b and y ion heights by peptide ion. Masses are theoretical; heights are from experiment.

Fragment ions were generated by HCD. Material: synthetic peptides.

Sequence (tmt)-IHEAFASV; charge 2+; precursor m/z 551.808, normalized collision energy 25
118.086/20 y1
205.118/240 y2
276.155/70 y3
340.700/420 b4++
343.254/20 b1
414.234/779 b5++
423.224/30 y4
449.753/999 b6++
480.313/30 b2
493.269/450 b7++
609.356/70 b3
680.393/200 b4
827.461/160 b5
898.498/160 b6

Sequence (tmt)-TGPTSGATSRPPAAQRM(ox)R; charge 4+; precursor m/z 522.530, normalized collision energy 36
175.119/256 y1
331.218/90 b1
366.870/26 y9+++
388.239/999 b2
453.242/26 y12+++
471.751/166 y8++
472.249/141 y13+++
501.260/64 y14+++
549.801/38 y9++
567.293/64 y16+++
573.309/141 b10++
586.340/333 b4
589.322/115 b16+++
593.317/64 y10++
638.334/115 b17+++
643.841/90 y11++
673.372/115 b5
679.359/38 y12++
705.881/38 b13++
707.870/128 y13++
730.393/295 b6
741.399/64 b14++
751.386/115 y14++
801.430/128 b7
801.910/38 y15++

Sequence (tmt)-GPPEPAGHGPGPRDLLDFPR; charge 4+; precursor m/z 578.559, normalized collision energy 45
175.119/320 y1
272.172/110 y2
287.192/999 b1
384.244/370 b2
419.240/509 y3
481.297/10 b3
534.267/40 y4
610.340/460 b4
641.849/40 y11++
647.351/50 y5
670.359/100 y12++
707.393/20 b5
738.889/20 y13++
760.435/110 y6
767.400/70 y14++
778.430/40 b6
802.918/40 y15++
835.451/70 b7
851.445/40 y16++
875.462/40 y7
972.510/20 b8

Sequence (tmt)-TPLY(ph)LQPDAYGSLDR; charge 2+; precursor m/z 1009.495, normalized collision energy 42
175.119/999 y1
290.146/90 y2
331.218/959 b1
403.230/60 y3
428.271/20 b2
490.262/60 y4
541.355/240 b3
547.283/130 y5
710.347/90 y6
781.384/699 y7
784.384/150 b4
896.411/40 y8
897.468/60 b5
993.464/210 y9
1025.527/50 b6
1121.522/30 y10
1234.606/50 y11
1237.607/10 b8
1687.773/10 y14

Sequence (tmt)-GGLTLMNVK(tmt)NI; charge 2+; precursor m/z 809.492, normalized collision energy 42
132.102/20 y1
287.192/240 b1
344.213/549 b2
457.297/579 b3
558.345/999 b4
603.403/480 y3
671.429/689 b5
686.923/140 b9++
702.471/170 y4
743.944/80 b10++
802.469/450 b6
816.514/180 y5
916.512/689 b7
947.555/170 y6
1015.581/250 b8
1060.639/80 y7
1161.686/50 y8

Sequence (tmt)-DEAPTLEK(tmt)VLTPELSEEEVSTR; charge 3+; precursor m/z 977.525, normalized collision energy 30
175.119/120 y1
276.167/20 y2
345.197/180 b1
363.199/70 y3
462.267/160 y4
474.240/270 b2
545.277/280 b3
591.310/110 y5
638.307/40 y11++
642.330/20 b4
671.885/490 b8++
688.831/10 y12++
720.352/80 y6
721.419/709 b9++
743.377/40 b5
777.961/839 b10++
828.485/999 b11++
849.395/20 y7
856.461/50 b6
936.427/70 y8
941.532/180 b13++
973.536/250 y15++
985.504/130 b7
998.074/90 b14++
1038.057/50 y16++
1041.590/30 b15++
1049.511/80 y9
1094.599/40 y17++
1106.112/60 b16++
1170.633/70 b17++
1178.554/10 y10
1193.649/180 y19++
1229.168/140 y20++
1235.154/130 b18++
1275.606/509 y11
1284.688/60 b19++
1293.689/90 y21++
1376.654/180 y12
1489.738/120 y13
1588.807/50 y14

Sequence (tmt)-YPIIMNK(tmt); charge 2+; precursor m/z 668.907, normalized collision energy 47
376.276/480 y1
393.234/999 b1
490.319/400 y2
603.370/290 b3
621.359/470 y3
716.454/90 b4
734.443/260 y4
847.527/40 y5
944.580/130 y6

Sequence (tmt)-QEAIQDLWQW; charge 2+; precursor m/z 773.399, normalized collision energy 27
205.097/20 y1
333.156/150 y2
358.229/10 b1
487.271/20 b2
519.235/40 y3
558.308/80 b3
671.393/230 b4
799.451/130 b5
914.478/519 b6
1027.562/999 b7
1213.641/410 b8
1341.700/50 b9

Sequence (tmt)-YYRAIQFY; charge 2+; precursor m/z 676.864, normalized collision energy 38
182.081/666 y1
329.150/561 y2
392.221/245 b4++
393.234/438 b1
448.763/280 b5++
457.208/53 y3
512.792/999 b6++
556.297/315 b2
586.327/280 b7++
712.398/105 b3
783.435/70 b4
797.430/88 y6
896.519/228 b5
960.494/263 y7
1024.578/158 b6
1171.646/35 b7

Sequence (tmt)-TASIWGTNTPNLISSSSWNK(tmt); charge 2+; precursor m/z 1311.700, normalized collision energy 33
331.218/240 b1
376.276/380 y1
402.255/300 b2
489.287/669 b3
490.319/350 y2
602.371/999 b4
676.398/240 y3
731.399/20 y11++
763.430/230 y4
788.450/569 b5
845.472/300 b6
850.462/260 y5
937.494/270 y6
946.520/280 b7
1011.018/30 y16++
1024.526/749 y7
1060.562/360 b8
1137.610/250 y8
1161.610/559 b9
1250.694/90 y9
1364.737/40 y10
1372.706/50 b11
1461.790/529 y11
1485.790/90 b12
1562.838/80 y12
1598.874/100 b13
1676.880/60 y13
1777.928/20 y14
1834.950/70 y15

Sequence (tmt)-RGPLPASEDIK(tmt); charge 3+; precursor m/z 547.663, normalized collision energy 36
193.639/37 b1++
222.150/24 b2++
245.184/37 y2++
327.218/183 b4++
375.745/268 b5++
376.276/999 y1
386.271/73 b1
411.263/280 b6++
454.779/207 b7++
489.360/707 y2
494.779/134 y7++
519.301/268 b8++
576.814/816 b9++
604.387/487 y3
628.358/49 y10++
633.356/110 b10++
653.430/207 b4
733.429/402 y4
820.461/366 y5
891.498/231 y6
988.551/207 y7
1152.621/146 b9
1265.705/37 b10

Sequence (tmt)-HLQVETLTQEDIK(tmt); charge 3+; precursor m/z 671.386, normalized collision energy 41
240.660/40 b2++
304.690/999 b3++
354.224/280 b4++
367.229/639 b1
376.276/909 y1
418.745/250 b5++
469.269/100 b6++
480.313/629 b2
489.360/719 y2
604.387/440 y3
608.372/989 b3
707.440/320 b4
733.429/340 y4
836.483/330 b5
861.488/120 y5
937.530/150 b6
962.536/130 y6
1050.615/30 b7
1075.620/20 y7

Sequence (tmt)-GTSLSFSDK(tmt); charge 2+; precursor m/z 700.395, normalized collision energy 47
287.192/390 b1
376.276/999 y1
388.239/440 b2
475.271/889 b3
491.303/130 y2
578.335/230 y3
588.355/410 b4
675.387/400 b5
725.403/120 y4
812.435/130 y5
822.456/50 b6
909.488/30 b7
1024.515/70 b8